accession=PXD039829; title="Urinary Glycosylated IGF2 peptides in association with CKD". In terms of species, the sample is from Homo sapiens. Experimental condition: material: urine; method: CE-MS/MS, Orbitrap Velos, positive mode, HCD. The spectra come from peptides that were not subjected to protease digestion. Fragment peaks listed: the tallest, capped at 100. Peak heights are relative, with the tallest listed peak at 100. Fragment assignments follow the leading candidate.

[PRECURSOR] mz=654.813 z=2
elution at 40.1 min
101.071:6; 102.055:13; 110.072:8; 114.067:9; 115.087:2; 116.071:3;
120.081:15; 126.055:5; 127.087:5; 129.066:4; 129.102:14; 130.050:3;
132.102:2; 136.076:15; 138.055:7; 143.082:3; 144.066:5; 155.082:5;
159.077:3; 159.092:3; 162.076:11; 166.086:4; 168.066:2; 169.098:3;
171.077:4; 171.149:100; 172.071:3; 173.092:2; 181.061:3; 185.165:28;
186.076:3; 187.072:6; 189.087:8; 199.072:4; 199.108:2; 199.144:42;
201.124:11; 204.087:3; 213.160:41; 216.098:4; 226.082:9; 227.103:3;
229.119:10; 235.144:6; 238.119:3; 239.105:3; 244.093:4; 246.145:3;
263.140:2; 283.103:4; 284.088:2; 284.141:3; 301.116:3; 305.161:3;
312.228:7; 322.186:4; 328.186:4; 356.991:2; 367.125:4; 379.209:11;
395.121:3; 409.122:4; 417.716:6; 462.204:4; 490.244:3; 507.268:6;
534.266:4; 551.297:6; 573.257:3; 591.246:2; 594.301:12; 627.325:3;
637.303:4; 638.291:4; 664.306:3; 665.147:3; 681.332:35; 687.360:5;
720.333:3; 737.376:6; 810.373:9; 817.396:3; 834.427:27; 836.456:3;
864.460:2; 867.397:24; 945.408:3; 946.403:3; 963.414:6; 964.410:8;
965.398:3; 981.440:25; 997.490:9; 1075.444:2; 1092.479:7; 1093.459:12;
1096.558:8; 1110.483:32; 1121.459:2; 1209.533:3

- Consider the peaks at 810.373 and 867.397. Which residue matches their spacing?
  The difference is 57.024, which corresponds to glycine (G), residue mass 57.021.

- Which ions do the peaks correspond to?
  {"immonium Q": 101.071, "immonium E": 102.055, "immonium F": 120.081, "int(GE-CO)": 159.077, "y1": 166.086, "a2": 171.149, "int(NG)": 172.071, "int(GE)": 187.072, "b2": 199.144, "int(VE-CO)": 201.124, "int(SQ)": 216.098, "int(EN-H2O)": 226.082, "int(VE)": 229.119, "int(EN)": 244.093, "int(ENG-H2O)": 283.103, "int(ENG)": 301.116, "y2-NH3": 305.161, "y2": 322.186, "b3": 328.186, "y3": 379.209, "y4-NH3": 490.244, "y4": 507.268, "y5": 594.301, "y6-NH3": 664.306, "y6": 681.332, "y7": 810.373, "y8": 867.397, "y9-NH3": 964.410, "y9": 981.440, "y10-H2O": 1092.479, "y10-NH3": 1093.459, "y10": 1110.483}

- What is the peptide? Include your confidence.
  VVENGESSQGRF, probability 99%

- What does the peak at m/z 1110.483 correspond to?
  The peak at m/z 1110.483 comes from y10, that is, the last 10 residues (ENGESSQGRF), charge 1+.

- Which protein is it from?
  Uromodulin (UMOD, P07911), residues 537 to 548.